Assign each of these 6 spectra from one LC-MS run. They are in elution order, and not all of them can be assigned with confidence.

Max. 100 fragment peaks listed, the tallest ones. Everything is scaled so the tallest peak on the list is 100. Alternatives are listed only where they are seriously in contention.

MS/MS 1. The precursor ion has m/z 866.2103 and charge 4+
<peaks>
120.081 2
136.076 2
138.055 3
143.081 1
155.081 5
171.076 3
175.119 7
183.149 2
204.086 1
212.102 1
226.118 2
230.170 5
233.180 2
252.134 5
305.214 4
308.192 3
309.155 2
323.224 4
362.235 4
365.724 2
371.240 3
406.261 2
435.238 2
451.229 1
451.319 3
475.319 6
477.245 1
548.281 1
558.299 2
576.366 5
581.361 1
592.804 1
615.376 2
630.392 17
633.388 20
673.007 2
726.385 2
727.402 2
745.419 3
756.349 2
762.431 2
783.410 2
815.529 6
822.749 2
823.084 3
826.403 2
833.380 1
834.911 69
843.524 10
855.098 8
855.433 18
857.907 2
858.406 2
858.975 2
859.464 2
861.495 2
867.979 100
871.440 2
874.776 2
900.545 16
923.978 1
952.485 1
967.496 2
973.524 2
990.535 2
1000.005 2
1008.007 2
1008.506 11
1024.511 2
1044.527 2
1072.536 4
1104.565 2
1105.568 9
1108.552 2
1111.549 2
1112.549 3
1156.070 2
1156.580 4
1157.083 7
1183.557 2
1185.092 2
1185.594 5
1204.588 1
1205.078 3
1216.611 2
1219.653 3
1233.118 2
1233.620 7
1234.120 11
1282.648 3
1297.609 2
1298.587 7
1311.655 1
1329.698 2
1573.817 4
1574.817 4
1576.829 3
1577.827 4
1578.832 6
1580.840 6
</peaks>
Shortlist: {"[+304.2071]-GLTGPIGPPGPAGAP[+15.9949]GDK[+304.2071]GESGPSGPAGPTGAR": "uncertain", "[+304.2071]-GLTGPIGPP[+15.9949]GPAGAPGDK[+304.2071]GESGPSGPAGPTGAR": "outside chance"}
The fragments leave the site open.
Labelled peaks, taking the likeliest candidate:
175.12: y1+
305.21: intact tag
362.24: b1+
475.32: b2+
558.30: y6+
576.37: b3+
615.38: b4-H2O+
633.39: b4+
726.39: y8+
783.41: y9+
815.53: a6+
843.52: b6+
900.55: b7+
967.50: y11+
1008.01: y19++
1024.51: y12+
1111.55: y13+
1156.07: y23++
1156.58: y23++ 13C
1157.08: y23++ 13C2
1219.65: b21++
1233.12: y25++
1297.61: y15+

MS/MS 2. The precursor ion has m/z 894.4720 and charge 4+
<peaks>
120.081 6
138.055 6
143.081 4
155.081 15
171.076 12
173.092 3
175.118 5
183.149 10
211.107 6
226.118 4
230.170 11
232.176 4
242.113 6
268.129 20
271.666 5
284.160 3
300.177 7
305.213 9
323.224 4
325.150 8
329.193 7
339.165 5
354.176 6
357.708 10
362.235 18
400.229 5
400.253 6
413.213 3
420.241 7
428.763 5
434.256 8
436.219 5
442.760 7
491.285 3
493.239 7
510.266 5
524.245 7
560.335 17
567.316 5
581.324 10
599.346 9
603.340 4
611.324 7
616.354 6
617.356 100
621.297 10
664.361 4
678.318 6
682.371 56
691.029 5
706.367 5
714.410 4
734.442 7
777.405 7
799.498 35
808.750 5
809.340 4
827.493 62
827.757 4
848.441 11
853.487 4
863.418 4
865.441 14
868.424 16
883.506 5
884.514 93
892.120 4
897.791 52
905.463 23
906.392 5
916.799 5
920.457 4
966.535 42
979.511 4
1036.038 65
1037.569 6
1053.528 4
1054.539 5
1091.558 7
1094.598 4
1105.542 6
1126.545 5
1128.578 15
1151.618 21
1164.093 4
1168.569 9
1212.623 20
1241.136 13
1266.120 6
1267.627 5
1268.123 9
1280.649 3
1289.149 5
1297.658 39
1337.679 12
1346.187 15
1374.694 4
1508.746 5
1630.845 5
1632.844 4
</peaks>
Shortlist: not identified

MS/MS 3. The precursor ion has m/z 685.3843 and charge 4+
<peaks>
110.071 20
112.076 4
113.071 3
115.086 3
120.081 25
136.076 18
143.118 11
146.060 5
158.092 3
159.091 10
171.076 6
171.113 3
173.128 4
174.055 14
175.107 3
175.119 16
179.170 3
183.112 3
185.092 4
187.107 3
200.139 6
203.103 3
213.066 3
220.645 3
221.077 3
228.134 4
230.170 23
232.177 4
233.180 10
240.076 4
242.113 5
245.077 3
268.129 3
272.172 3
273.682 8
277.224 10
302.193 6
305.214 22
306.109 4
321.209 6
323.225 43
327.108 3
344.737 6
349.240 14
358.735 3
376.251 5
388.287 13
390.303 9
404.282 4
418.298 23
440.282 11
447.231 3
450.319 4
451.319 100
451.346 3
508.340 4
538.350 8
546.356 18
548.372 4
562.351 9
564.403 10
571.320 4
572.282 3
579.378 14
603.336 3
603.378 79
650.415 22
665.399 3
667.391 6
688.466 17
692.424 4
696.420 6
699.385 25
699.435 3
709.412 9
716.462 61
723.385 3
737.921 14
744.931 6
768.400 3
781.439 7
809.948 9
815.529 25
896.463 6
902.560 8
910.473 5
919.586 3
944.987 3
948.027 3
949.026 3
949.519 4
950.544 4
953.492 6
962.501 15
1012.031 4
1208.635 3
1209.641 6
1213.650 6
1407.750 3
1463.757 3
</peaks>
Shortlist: {"[+304.2071]-QLGIIVSDFQPSSQAGLNQK[+304.2071]": "favoured"}
Labelled peaks:
120.08: immonium F
305.21: intact tag
451.32: y1+
546.36: b2+
562.35: y2-NH3+
579.38: y2+
603.38: b3+
688.47: a4+
699.44: b4-NH3+
716.46: b4+
1012.03: y16++

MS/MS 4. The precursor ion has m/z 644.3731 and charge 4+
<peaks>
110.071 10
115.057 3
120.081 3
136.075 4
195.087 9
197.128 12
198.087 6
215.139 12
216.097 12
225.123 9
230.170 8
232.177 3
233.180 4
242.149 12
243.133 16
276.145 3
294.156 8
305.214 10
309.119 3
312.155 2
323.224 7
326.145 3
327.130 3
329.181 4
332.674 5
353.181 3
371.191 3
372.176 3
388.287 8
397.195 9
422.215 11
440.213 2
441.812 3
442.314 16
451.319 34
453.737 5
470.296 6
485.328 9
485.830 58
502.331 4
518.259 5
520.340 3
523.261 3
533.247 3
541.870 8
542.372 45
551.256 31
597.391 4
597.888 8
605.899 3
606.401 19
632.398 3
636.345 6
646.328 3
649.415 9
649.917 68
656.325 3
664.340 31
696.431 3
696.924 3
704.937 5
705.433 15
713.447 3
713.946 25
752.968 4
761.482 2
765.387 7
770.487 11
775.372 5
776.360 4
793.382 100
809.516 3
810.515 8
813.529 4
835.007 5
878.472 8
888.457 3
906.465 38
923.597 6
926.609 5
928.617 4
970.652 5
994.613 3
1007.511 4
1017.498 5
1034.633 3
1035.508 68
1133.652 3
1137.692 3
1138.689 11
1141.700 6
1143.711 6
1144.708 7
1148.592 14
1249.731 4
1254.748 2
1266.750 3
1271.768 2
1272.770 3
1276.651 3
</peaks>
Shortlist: {"HGVQELEIELQSQLSK[+304.2071]K[+304.2071]": "secure"}
Labelled peaks:
110.07: immonium H
195.09: b2+
198.09: int(QS-H2O)
215.14: int(EL-CO)
216.10: int(QS)
225.12: int(EL-H2O)
242.15: int(LQ)
243.13: int(EL)
276.15: b3-H2O+
294.16: b3+
305.21: intact tag
329.18: int(LQS)
332.67: b6++
353.18: int(QEL-H2O)
371.19: int(QEL)
372.18: int(ELE)
397.20: b7++
422.22: b4+
442.31: y2++
451.32: y1+
453.74: b8++
485.83: y3++
502.33: int(SK[+304.2071]-H2O)
518.26: b9++
520.34: int(SK[+304.2071])
523.26: a5+
533.25: b5-H2O+
542.37: y4++
551.26: b5+
597.39: y5-H2O++
597.89: y5-NH3++
606.40: y5++
636.35: a6+
646.33: b6-H2O+
649.92: y6++
664.34: b6+
704.94: y7-H2O++
705.43: y7-NH3++
713.95: y7++
761.48: y8-H2O++
765.39: a7+
770.49: y8++
775.37: b7-H2O+
776.36: b7-NH3+
793.38: b7+
835.01: y9++
878.47: a8+
888.46: b8-H2O+
906.47: b8+
970.65: y3+
1007.51: a9+
1017.50: b9-H2O+
1035.51: b9+
1148.59: b10+
1276.65: b11+

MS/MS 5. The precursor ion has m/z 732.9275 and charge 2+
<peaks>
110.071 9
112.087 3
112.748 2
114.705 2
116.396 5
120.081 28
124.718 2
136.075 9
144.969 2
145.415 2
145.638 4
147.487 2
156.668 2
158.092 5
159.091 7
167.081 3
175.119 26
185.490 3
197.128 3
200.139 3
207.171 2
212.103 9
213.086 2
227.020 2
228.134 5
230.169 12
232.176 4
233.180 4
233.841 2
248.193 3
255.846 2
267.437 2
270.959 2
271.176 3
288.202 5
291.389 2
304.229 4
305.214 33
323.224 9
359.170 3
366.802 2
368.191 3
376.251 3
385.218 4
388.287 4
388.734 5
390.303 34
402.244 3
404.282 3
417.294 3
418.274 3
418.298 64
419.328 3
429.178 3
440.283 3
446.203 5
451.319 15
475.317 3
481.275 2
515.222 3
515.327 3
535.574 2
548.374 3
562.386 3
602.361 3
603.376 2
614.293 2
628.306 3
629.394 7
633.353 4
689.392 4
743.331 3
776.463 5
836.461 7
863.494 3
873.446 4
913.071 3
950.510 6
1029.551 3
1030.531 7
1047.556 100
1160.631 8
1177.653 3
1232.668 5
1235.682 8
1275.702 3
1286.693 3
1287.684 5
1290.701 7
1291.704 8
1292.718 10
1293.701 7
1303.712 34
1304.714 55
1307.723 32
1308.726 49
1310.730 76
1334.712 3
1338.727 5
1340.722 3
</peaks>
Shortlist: {"[+304.2071]-LPNFSSLNLR": "secure"}
Labelled peaks:
112.09: immonium R-NH3
120.08: immonium F
158.09: y1-NH3+
175.12: y1+
271.18: y2-NH3+
288.20: y2+
305.21: intact tag
359.17: int(PNF)
385.22: y3-NH3+
390.30: a1+
402.24: y3+
418.30: b1+
446.20: int(PNFS)
515.33: y4+
602.36: y5+
629.39: b3+
689.39: y6+
776.46: b4+
836.46: y7+
863.49: b5+
1029.55: y9-H2O+
1030.53: y9-NH3+
1047.56: y9+
1160.63: b8-NH3+
1177.65: b8+

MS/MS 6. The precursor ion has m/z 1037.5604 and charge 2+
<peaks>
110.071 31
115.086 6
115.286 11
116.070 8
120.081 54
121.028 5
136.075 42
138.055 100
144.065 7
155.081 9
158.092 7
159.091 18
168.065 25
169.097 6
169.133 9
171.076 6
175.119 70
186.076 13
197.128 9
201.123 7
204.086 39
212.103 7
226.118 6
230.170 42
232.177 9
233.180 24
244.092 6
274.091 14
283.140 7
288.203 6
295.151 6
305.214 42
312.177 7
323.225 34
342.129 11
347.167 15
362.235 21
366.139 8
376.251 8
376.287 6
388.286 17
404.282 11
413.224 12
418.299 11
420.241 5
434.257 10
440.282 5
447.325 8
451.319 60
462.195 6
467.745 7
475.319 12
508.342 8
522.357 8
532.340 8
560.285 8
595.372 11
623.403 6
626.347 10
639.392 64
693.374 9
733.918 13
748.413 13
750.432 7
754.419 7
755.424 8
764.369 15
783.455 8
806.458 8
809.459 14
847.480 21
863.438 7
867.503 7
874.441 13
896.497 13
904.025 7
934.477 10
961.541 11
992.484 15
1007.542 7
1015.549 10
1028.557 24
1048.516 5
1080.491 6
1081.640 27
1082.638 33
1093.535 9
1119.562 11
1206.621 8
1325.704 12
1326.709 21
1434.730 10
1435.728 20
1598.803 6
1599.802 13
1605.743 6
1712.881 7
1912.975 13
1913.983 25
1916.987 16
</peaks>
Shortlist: {"[+304.2071]-GLGTDEDTIIDIITHR picked at isotope +1": "secure"}
Labelled peaks:
110.07: immonium H
158.09: y1-NH3+
175.12: y1+
295.15: y2-NH3+
305.21: intact tag
312.18: y2+
362.24: b1+
413.22: y3+
447.33: a2+
475.32: b2+
532.34: b3+
639.39: y5+
748.41: b5+
754.42: y6+
755.42: y6+ 13C
867.50: y7+
992.48: b7+
1081.64: y9+
1082.64: y9+ 13C
1093.54: b8+
1206.62: b9+
1325.70: y11+
1326.71: y11+ 13C
1434.73: b11+
1435.73: b11+ 13C
1598.80: y14+
1599.80: y14+ 13C

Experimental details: Source organism: Homo sapiens. Proteolysis: trypsin. Instrument: Orbitrap Exploris 480, HCD.